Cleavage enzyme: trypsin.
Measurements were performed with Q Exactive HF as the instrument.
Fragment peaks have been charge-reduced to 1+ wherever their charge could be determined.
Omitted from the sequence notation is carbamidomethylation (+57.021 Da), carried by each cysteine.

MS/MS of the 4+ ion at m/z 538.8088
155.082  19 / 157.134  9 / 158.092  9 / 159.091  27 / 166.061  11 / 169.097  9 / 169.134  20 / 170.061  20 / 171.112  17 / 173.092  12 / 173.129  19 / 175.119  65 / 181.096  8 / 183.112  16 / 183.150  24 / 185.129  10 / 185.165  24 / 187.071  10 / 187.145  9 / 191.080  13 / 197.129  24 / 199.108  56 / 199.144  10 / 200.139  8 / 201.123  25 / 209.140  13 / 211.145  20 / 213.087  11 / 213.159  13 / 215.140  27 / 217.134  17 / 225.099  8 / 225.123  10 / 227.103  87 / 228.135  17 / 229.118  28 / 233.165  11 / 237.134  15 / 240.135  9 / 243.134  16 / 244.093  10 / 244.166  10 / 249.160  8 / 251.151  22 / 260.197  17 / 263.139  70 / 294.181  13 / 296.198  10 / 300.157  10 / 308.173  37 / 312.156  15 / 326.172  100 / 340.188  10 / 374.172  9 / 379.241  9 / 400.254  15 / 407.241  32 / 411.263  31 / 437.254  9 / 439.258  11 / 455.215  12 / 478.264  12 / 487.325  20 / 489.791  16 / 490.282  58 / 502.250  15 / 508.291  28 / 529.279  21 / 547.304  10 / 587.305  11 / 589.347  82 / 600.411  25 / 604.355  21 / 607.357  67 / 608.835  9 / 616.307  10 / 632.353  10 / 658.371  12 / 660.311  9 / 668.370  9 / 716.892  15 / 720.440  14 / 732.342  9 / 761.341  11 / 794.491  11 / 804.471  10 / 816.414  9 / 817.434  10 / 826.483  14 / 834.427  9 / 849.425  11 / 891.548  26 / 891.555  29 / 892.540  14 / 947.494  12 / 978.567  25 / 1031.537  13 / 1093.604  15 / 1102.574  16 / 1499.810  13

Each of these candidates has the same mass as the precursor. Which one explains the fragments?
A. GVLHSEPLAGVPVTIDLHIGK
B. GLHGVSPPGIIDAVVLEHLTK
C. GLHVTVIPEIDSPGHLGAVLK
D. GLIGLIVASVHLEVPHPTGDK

Best fit: C
The matched b and y ions number 3 for A, 2 for B, 19 for C and 2 for D.

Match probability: 99%
Peak identities: 171.112 = b2, 228.135 = int. GAV, 244.166 = y5^2+, 260.197 = y2, 308.173 = b3, 340.188 = int. IPE, 407.241 = b4, 411.263 = int. TVIP, 437.254 = int. HVTV, 439.258 = int. VIPE, 455.215 = int. PEID, 478.264 = y14^3+, 487.325 = y5, 489.791 = y10^2+, 490.282 = b5-18, 508.291 = b5, 547.304 = y11^2+, 589.347 = b6-18, 600.411 = y6, 607.357 = b6, 668.370 = y13^2+, 716.892 = y14^2+, 720.440 = b7, 794.491 = y8, 891.548 = y9, 978.567 = y10, 1093.604 = y11